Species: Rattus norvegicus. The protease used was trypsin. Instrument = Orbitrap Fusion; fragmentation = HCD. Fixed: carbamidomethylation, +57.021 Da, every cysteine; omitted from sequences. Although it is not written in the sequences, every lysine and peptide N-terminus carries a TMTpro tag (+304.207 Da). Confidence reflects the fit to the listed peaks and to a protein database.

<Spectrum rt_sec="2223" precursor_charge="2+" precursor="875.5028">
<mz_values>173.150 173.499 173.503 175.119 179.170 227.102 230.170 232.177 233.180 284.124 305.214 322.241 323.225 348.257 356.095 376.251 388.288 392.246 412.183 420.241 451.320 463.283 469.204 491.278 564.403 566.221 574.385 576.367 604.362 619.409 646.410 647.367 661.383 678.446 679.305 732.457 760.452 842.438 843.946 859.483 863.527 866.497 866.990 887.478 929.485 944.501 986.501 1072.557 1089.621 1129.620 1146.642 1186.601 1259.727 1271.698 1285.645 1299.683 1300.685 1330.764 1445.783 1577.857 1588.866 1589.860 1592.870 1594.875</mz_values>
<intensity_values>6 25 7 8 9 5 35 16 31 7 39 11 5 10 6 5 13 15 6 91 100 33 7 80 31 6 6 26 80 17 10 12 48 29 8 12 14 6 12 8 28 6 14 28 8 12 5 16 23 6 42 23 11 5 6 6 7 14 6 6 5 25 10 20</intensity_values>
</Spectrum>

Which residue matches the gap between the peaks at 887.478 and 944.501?
Spacing 57.023 -> glycine (G), residue mass 57.021.

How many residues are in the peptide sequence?
It contains 11 residues.

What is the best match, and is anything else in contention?
1) DALGPEGQNIK (confident, 99%)

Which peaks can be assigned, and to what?
227.102: internal PE | 284.124: internal GPE | 305.214: cleaved tag | 392.246: a1 | 412.183: internal PEGQ | 420.241: b1 | 451.320: y1 | 463.283: a2 | 491.278: b2 | 564.403: y2 | 576.367: a3 | 604.362: b3 | 661.383: b4 | 678.446: y3 | 859.483: a6 | 863.527: y5 | 866.497: parent-18^2+ | 866.990: parent-17^2+ | 887.478: b6 | 944.501: b7 | 1072.557: b8 | 1089.621: y7 | 1129.620: y8-17 | 1146.642: y8 | 1186.601: b9 | 1259.727: y9 | 1271.698: a10 | 1299.683: b10 | 1300.685: b10 isotope | 1330.764: y10

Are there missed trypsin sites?
None.